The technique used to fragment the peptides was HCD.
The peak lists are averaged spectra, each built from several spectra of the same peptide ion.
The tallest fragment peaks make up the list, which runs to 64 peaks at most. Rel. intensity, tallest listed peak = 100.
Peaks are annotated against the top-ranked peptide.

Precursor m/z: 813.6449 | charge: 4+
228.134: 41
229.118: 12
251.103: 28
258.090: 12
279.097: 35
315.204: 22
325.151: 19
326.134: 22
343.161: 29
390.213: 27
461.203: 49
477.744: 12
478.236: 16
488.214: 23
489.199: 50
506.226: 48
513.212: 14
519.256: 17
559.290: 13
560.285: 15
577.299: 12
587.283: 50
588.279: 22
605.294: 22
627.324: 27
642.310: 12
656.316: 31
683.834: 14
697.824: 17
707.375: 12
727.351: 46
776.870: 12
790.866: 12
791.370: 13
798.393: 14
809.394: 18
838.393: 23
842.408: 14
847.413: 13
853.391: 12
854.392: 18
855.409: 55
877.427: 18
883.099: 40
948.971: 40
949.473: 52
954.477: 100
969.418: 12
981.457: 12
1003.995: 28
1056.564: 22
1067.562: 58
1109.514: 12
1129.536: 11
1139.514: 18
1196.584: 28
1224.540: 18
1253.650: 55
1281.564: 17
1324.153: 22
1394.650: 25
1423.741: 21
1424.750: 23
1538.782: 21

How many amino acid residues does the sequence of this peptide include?
28 residues.

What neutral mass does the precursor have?
3250.550 Da, calculated as (m/z − 1.00728) × 4.

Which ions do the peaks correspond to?
ion	m/z
b2	228.134
int DY-CO	251.103
int PC[Carbamidomethyl]	258.090
int DY	279.097
b3-H2O	325.151
b3-NH3	326.134
b3	343.161
y3	390.213
y8^2	477.744
a4	478.236
b4-H2O	488.214
b4-NH3	489.199
b4	506.226
int PGTPC[Carbamidomethyl]	513.212
y4	519.256
a5	577.299
b5-H2O	587.283
b5-H2O+i	588.279
b5	605.294
y10^2	627.324
y5	656.316
y6	727.351
prec-NH3^4	809.394
y7-NH3	838.393
b8-H2O	842.408
y7	855.409
y23^3	883.099
y8	954.477
y17^2	1003.995
y9	1067.562
y20^2	1196.584
y10	1253.650
y23^2	1324.153
y12	1423.741
y12+i	1424.750
y13	1538.782

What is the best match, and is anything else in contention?
QVDYVPGTPC[Carbamidomethyl]KPDQQN[Deamidated]GIWIVQAHEWGK (confidence 0.99)

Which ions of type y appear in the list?
y3, y4, y5, y6, y7, y8, y9, y10, y12, y13, y17, y20 and y23.